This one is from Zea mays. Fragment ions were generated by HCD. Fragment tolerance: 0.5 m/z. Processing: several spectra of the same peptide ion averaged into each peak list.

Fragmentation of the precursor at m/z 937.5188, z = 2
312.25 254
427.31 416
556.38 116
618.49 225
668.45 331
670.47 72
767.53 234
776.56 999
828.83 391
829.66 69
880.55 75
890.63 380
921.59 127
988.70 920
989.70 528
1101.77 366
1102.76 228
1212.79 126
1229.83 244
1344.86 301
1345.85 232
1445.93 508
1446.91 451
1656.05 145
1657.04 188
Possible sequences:
1. M[+15.9949]APITDQIVIGTSGTLIK (prob. 0.90)
Intensity explained: 71%
Bonds covered: 8 of 17
Order not shown by the fragments: M1-A2, P3-I4, V9-I10, G11-T12, S13-K18
Fragment matches:
618.49 y(6)
776.56 y(8)
988.70 y(10)
1101.77 y(11)
1229.83 y(12)
1344.86 y(13)
1445.93 y(14)
1656.05 y(16)
828.83 y(16)²⁺
1212.79 y(12)-NH3
989.70 y(10)+i
1102.76 y(11)+i
1345.85 y(13)+i
1446.91 y(14)+i